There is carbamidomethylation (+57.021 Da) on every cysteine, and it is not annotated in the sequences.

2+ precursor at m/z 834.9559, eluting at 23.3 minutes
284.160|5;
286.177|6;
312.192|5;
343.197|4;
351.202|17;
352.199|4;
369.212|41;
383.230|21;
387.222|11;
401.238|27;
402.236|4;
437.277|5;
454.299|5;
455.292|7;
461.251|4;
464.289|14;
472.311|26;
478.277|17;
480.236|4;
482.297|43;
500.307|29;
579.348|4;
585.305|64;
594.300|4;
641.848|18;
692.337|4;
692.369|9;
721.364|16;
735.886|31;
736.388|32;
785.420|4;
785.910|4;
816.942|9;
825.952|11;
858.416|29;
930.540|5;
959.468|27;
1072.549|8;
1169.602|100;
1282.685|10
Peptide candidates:
* VVSTLPITHQDW[Trp->Kynurenin]LR, 85%
Molecular formula: C75H121N21O22
Calculated mass: 1667.8995 Da
Error: -1.4 ppm
Intensity explained: 86%
Bonds covered: 10 of 13
Labelled peaks:
286.18: b3
312.19: internal TLP
352.20: internal ITH
369.21: b4-H2O
387.22: b4
401.24: internal VSTL
461.25: y3-NH3
472.31: a5
478.28: y3
480.24: y7++
482.30: b5-H2O
500.31: b5
579.35: b6-H2O
585.31: y9++
641.85: y10++
692.34: internal PITHQD
692.37: y11++
721.36: y5
735.89: y12++
736.39: y12++ 13C
785.42: y13++
825.95: p-H2O++
858.42: y6
930.54: b9-H2O
959.47: y7
1072.55: y8
1169.60: y9
1282.69: y10

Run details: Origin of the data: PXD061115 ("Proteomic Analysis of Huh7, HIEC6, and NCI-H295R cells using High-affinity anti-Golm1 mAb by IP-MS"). The sample was taken from Homo sapiens. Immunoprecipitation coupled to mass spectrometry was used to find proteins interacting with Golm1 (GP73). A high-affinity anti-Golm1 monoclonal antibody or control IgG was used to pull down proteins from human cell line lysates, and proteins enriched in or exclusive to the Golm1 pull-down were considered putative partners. Sample conditions: strain: NCI-H295R; treatment: anti-Golm1 (GP73) antibody pull-down; extract: immunoprecipitation. Digest: trypsin. Acquired on Bruker Daltonics timsTOF series.